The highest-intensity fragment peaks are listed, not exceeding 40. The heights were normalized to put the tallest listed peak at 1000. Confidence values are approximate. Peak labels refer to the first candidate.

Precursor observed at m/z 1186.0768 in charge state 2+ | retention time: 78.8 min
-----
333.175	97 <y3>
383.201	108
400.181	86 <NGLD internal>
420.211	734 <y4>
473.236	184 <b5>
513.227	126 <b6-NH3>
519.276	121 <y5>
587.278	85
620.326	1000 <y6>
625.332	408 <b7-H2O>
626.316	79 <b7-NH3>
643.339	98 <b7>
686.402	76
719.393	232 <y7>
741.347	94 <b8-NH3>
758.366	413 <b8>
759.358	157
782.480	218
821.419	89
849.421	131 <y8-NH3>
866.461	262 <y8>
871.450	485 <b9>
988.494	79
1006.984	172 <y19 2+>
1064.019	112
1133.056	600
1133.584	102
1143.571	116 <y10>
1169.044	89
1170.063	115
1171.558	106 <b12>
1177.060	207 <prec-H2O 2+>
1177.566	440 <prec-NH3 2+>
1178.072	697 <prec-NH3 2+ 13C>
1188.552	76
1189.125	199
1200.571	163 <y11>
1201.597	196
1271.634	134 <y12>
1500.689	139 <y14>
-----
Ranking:
1. SGTINGLDIDNAGNYFVTVSADK | 99%
Modified residues: none
Monoisotopic mass: 2370.1339 Da
Bonds covered: 14 of 22
Observed mass: 2370.139 Da
Order taken from the database: S1-I4, G6-L7, D10-N11, N14-Y15, A21-K23

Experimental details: Sample organism: Adineta vaga. Experimental condition: material: whole animal soluble protein extract. Protease used: trypsin. Instrument: timsTOF Pro.